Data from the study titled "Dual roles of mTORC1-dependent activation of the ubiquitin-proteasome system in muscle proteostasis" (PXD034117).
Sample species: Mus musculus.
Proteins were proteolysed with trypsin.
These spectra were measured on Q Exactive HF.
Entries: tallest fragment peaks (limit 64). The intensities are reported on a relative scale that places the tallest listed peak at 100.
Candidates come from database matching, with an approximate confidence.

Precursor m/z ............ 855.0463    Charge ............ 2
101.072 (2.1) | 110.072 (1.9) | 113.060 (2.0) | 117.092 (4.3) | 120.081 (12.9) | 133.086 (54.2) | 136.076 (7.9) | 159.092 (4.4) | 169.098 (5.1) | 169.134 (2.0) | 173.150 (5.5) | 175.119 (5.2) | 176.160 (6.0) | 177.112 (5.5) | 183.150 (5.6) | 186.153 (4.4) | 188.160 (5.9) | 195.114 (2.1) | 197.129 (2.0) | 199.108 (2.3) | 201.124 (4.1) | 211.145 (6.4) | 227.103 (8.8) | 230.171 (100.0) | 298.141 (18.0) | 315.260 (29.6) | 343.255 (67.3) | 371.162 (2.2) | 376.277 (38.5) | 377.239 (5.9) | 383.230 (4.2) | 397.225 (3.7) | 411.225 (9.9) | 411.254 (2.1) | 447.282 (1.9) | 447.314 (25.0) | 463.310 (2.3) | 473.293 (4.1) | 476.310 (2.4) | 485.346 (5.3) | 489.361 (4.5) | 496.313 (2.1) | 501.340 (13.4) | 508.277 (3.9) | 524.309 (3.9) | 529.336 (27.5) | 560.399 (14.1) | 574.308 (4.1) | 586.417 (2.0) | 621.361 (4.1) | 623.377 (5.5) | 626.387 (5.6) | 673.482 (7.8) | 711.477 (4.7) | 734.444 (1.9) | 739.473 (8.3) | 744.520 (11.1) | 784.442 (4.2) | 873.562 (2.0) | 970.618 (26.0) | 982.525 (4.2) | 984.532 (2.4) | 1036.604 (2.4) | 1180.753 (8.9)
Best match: (+229.16)-LWPLPEALLAK(+229.16)
Posterior probability: 0.99
Calculated monoisotopic mass: 1708.0693 Da | Precursor mass error: +5.1 ppm | Explained intensity: 70% | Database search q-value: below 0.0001 | Species: Mus musculus
Assignments: y1 +K(+229.16) = 376.277 | y2 +A = 447.314 | y3 +L = 560.399 | y4 +L = 673.482 | y5 +A = 744.520 | y6 +E = 873.562 | y7 +P = 970.618 | y9 +PL = 1180.753 | b1 +(+229.16)-L = 343.255 | b2 +W = 529.336 | b3 +P = 626.387 | b4 +L = 739.473 | b7 +PEA = 1036.604 | a1 = 315.260 | a2 = 501.340 | a4 = 711.477 | int. PL-CO = 183.150 | int. PE-CO = 199.108 | int. PL = 211.145 | int. PE = 227.103 | int. PEA = 298.141 | int. WPL = 397.225 | int. LPEA = 411.225 | int. PLPEA = 508.277 | int. PEALL = 524.309 | int. PLPEAL = 621.361 | Imm-W = 159.092 | intact tag = 230.171